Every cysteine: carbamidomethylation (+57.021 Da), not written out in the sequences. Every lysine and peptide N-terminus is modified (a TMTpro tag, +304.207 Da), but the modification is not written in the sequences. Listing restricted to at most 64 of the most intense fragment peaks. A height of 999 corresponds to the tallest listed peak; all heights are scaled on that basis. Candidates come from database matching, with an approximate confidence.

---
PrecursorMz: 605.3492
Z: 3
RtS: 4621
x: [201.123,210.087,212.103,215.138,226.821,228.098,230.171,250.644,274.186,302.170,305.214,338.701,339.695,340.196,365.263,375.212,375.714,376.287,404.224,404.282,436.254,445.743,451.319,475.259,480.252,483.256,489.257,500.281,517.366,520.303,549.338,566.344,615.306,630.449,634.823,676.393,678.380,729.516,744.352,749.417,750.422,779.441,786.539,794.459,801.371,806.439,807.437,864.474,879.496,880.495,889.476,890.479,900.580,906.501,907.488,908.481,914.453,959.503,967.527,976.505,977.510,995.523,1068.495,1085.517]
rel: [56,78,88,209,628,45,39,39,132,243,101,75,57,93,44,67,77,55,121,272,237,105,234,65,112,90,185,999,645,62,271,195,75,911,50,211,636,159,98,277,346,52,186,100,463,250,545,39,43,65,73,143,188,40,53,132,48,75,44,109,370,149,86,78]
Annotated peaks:
y4^2 250.644
y2 274.186
whole tag 305.214
a1 376.287
b1 404.282
y4-NH3 483.256
y4 500.281
b2 517.366
y5 615.306
b3 630.449
b4 729.516
y6 744.352
b5 786.539
y7 801.371
b6 900.580
y8 914.453
y10-NH3 1068.495
y10 1085.517
Peptide matches:
* VILVGNLGQ[Deamidated]DPEVR (confidence 99%)
Mods: deamidation on Q9; Formula: C74[13C]7H137N19[15N]2O25; Precursor mass error: -0.7 ppm

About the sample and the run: Digest: trypsin. The instrument in this experiment was Orbitrap Fusion Lumos.